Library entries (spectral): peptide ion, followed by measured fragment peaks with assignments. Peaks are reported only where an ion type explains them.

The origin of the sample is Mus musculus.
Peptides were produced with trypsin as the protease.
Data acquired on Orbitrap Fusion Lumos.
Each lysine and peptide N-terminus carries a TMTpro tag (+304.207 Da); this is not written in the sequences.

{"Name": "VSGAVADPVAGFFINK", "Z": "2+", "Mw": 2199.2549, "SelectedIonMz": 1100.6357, "mz_array": [1482.820, 1411.790, 1296.762, 1228.686, 1171.665, 1029.603, 1001.557, 972.580, 904.505, 825.515, 789.478, 718.441, 690.446, 678.446, 619.372, 619.321, 591.378, 565.362, 548.336, 491.314, 472.255, 451.319, 423.202, 404.282, 383.191, 376.287, 352.165, 325.186, 305.214, 276.133, 268.165, 216.097, 197.128, 169.133, 120.080], "intensity_array": [3, 4, 27, 3, 6, 13, 10, 5, 100, 18, 23, 37, 10, 21, 51, 5, 15, 47, 20, 17, 4, 36, 3, 62, 3, 26, 3, 3, 40, 3, 5, 3, 4, 6, 6], "label": ["y11", "y10", "y9", "b11", "b10", "y6", "b8", "y5", "b7", "y4", "b6", "b5", "a5", "y3", "b4", "internal PVAGFF", "a4", "y2", "b3", "b2", "internal PVAGF", "y1", "internal AGFF", "b1", "internal VADP", "a1", "internal GFF", "internal PVAG", "whole tag", "internal AGF", "internal PVA", "internal SGA", "internal PV", "internal PV-CO", "imm(F)"]}
Chance of being right: 0.99

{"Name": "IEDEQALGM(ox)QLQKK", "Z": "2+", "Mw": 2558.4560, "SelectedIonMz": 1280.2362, "mz_array": [1392.880, 1252.829, 1160.602, 1124.760, 1103.591, 1011.675, 990.507, 919.472, 883.620, 791.411, 662.366, 547.340, 451.320, 418.297, 390.303, 305.214], "intensity_array": [60, 26, 24, 28, 51, 30, 100, 61, 37, 40, 42, 27, 46, 30, 35, 25], "label": ["y7-CH4SO", "y5", "b8", "y4", "b7", "y3", "b6", "b5", "y2", "b4", "b3", "b2", "y1", "b1", "a1", "whole tag"]}
Chance of being right: 0.99